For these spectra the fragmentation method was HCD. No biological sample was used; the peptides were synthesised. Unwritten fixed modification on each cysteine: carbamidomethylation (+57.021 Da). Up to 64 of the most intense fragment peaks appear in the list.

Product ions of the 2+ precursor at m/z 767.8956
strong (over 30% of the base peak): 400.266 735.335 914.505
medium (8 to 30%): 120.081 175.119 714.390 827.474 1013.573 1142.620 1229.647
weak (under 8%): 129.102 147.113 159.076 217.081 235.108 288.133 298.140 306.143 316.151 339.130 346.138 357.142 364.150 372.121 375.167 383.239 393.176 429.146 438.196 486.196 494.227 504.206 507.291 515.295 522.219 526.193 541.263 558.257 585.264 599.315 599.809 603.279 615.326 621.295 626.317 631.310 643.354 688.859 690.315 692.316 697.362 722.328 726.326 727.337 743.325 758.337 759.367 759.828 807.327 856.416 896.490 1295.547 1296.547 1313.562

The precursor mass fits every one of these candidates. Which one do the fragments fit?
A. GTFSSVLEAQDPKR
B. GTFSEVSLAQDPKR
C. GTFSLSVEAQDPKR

B, i.e. GTFSEVSLAQDPKR. Matched b and y ions: 12 for A, 18 for B and 12 for C.

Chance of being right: 99%
Fragment ions: 120.081 (Imm-F), 159.076 (b2), 175.119 (y1), 217.081 (internal SE), 235.108 (internal FS), 288.133 (b3-H2O), 298.140 (internal SEV-H2O), 306.143 (b3), 316.151 (internal SEV), 346.138 (internal FSE-H2O), 364.150 (internal FSE), 375.167 (b4-H2O), 383.239 (y3-NH3), 393.176 (b4), 400.266 (y3), 494.227 (a5), 504.206 (b5-H2O), 507.291 (y9++), 515.295 (y4), 522.219 (b5), 603.279 (b6-H2O), 615.326 (y11++), 621.295 (b6), 626.317 (y5-NH3), 643.354 (y5), 688.859 (y12++), 690.315 (b7-H2O), 697.362 (y6-NH3), 714.390 (y6), 827.474 (y7), 896.490 (y8-H2O), 914.505 (y8), 1013.573 (y9), 1142.620 (y10), 1229.647 (y11)